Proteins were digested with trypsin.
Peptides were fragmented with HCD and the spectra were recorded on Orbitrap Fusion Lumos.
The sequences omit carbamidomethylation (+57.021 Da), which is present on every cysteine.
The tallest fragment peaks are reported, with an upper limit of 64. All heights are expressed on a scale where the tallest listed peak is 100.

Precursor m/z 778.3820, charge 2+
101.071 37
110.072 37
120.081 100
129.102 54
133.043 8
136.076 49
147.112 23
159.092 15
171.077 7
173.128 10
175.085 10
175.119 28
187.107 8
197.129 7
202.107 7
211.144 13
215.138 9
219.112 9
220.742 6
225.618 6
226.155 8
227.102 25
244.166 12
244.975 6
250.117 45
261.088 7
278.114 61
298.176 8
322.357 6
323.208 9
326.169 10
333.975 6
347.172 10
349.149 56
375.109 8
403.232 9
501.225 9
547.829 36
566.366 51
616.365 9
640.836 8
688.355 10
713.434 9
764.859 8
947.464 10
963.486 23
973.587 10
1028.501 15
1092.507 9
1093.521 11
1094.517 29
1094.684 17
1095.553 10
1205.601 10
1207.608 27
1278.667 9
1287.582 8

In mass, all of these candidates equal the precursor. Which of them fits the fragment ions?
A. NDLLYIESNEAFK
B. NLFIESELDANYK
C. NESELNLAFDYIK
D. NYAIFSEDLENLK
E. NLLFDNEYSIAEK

(D)
Ion types: b and y; matched: 1 for A, 1 for B, 1 for C, 8 for D and 1 for E.

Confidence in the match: high, 99%
Peaks accounted for:
120.081	imm(F)
278.114	b2
349.149	b3
129.102	y1-18
136.076	imm(Y)
250.117	a2
1094.517	y9
1207.608	y10
147.112	y1
947.464	y8
616.365	y5
1278.667	y11
261.088	b2-17